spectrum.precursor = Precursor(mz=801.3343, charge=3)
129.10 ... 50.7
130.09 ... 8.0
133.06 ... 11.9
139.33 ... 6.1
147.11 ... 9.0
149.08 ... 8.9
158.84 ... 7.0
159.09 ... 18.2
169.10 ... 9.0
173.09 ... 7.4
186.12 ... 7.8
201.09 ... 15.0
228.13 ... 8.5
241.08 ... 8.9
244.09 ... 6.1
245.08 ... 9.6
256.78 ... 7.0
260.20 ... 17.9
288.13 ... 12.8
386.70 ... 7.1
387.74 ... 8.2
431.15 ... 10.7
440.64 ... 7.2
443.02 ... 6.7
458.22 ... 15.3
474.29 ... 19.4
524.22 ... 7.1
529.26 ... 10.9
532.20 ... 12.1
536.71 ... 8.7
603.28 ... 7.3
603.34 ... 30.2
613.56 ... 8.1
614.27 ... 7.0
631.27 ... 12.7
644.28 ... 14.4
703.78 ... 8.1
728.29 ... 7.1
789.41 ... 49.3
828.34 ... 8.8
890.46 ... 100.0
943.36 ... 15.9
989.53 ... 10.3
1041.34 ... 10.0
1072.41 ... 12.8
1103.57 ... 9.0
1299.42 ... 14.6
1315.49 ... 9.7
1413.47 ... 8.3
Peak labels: 129.10 = y1-H2O; 130.09 = y1-NH3; 147.11 = y1; 159.09 = imm(W); 173.09 = a2; 201.09 = b2; 244.09 = internal EN; 245.08 = internal DE; 260.20 = y2; 288.13 = internal TW; 386.70 = y6-NH3²⁺; 431.15 = internal WED; 458.22 = b4; 474.29 = y4; 529.26 = b5; 532.20 = internal TWED; 536.71 = b10-H3PO4²⁺; 603.34 = y5; 644.28 = b6; 789.41 = y6; 828.34 = b8-H3PO4; 890.46 = y7; 943.36 = b9-H3PO4; 989.53 = y8; 1041.34 = b9; 1072.41 = b10-H3PO4; 1103.57 = y9; 1299.42 = b11; 1315.49 = b12-H3PO4; 1413.47 = b12
Top hit: AEKEADS[Phospho]DDEENVTWEDVLK
Confidence: 98%
Alternatives: none found
PTMs: phosphorylation on S7
Chemical formula: C97H149N24O45P
Theoretical neutral mass: 2400.9846 Da
Matched intensity: 77%
Source protein: Nuclear/nucleolar GTPase 2 (AXG93_4343s1040, A0A176VU66)
Location: 558-577
Taxon: Marchantia polymorpha
Neutral mass: 2400.981 Da
Residues whose order the peaks leave open: A1-E2, K3-E4, S7-D9, D17-V18

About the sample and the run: The sample was obtained from Marchantia polymorpha. Enzymatic digestion was performed using trypsin. Spectra were recorded on Orbitrap Exploris 480 using HCD fragmentation.